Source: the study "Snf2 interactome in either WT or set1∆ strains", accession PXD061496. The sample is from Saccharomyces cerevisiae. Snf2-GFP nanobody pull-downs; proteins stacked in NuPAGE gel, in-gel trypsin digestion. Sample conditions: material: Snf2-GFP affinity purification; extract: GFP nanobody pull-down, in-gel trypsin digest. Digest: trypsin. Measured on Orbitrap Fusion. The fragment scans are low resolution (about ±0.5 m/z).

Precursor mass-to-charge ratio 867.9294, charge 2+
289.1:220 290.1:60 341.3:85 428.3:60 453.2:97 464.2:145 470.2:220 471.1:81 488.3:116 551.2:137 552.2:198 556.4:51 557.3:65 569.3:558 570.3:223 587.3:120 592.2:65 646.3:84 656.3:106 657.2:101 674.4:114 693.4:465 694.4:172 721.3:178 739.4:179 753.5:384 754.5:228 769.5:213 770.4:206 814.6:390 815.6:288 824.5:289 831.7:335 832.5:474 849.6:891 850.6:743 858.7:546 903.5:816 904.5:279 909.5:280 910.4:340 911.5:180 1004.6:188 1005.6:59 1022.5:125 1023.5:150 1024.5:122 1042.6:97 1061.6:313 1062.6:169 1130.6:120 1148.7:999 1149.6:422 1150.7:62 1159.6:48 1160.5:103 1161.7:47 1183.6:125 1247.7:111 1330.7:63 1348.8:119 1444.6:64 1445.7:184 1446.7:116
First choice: (cam)-NSQTVSGTPITQTESK
Confidence: leaning, 65%
Precursor neutral mass: 1733.844 Da
Identified fragments: 464.2 = y4+, 470.2 = b4-H2O+, 471.1 = b4-H2O+ isotope, 488.3 = b4+, 569.3 = b5-H2O+, 587.3 = b5+, 592.2 = y5+, 646.3 = a6+, 656.3 = b6-H2O+, 674.4 = b6+, 693.4 = y6+, 694.4 = y6+ isotope, 832.5 = b8+, 858.7 = prec-H2O++, 903.5 = y8+, 904.5 = y8+ isotope, 1004.6 = y9+, 1005.6 = y9+ isotope, 1042.6 = b10+, 1061.6 = y10+, 1062.6 = y10+ isotope, 1130.6 = y11-H2O+, 1148.7 = y11+, 1149.6 = y11+ isotope, 1247.7 = y12+, 1330.7 = y13-H2O+, 1348.8 = y13+